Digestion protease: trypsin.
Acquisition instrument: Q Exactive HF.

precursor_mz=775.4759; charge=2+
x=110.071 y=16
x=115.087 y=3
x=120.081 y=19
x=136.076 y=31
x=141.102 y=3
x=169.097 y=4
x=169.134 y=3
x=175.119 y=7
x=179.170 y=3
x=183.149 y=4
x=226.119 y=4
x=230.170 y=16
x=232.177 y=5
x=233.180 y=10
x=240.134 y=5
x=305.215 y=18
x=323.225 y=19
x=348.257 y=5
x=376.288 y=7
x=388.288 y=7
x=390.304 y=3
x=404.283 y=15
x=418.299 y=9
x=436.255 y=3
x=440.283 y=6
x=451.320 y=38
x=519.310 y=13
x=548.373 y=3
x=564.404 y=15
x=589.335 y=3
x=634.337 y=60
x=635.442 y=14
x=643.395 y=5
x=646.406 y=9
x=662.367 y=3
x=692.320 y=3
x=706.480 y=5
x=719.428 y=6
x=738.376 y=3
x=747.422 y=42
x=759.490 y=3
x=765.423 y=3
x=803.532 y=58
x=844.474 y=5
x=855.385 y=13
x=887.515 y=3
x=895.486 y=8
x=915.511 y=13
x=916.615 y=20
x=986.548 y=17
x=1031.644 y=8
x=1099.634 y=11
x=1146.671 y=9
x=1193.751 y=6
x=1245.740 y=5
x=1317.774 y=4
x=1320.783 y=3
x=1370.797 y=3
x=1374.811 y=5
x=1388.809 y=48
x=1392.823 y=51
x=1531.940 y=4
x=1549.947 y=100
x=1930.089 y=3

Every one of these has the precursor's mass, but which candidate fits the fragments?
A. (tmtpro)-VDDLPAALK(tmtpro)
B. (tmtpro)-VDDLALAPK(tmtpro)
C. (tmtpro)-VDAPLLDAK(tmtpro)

Select A ((tmtpro)-VDDLPAALK(tmtpro)). b and y ions matched in the spectrum: 16 for A, 11 for B and 6 for C.

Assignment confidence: confident
What each peak is:
int(PA-CO)	141.102
int(PA)	169.097
int(PAA)	240.134
tag ion	305.215
a1	376.288
b1	404.283
y1	451.320
b2	519.310
y2	564.404
b3	634.337
y3	635.442
y4	706.480
a4	719.428
b4	747.422
y5	803.532
b5	844.474
a6	887.515
b6	915.511
y6	916.615
b7	986.548
y7	1031.644
b8	1099.634
y8	1146.671
prec	1549.947